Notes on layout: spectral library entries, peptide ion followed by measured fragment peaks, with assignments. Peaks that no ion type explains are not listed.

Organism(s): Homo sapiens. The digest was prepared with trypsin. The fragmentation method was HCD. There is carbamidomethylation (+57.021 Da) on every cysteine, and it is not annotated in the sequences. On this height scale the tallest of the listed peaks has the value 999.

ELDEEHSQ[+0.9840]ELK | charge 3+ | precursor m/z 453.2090
102.055 = 295 a(1)
110.071 = 330 imm H
129.102 = 517 y(1)-H2O
130.086 = 444 y(1)-NH3
147.113 = 542 y(1)
215.139 = 291 a(2)
217.081 = 278 internal-SQ[+0.9840]
225.123 = 305 b(2)-H2O
245.077 = 258 internal-DE
249.099 = 81 internal-EH-H2O
260.197 = 498 y(2)
267.109 = 88 internal-EH
340.149 = 81 b(3)-H2O
346.122 = 81 internal-SQ[+0.9840]E
371.690 = 237 y(6)^2+
427.206 = 241 y(7)-H2O^2+
436.212 = 190 y(7)^2+
491.727 = 511 y(8)-H2O^2+
500.730 = 153 y(8)^2+
511.175 = 119 internal-DEEH
549.243 = 186 y(9)-H2O^2+
558.245 = 999 y(9)^2+
605.313 = 374 y(5)
742.372 = 252 y(6)
871.412 = 105 y(7)
969.379 = 99 b(8)
Assignment confidence: 99%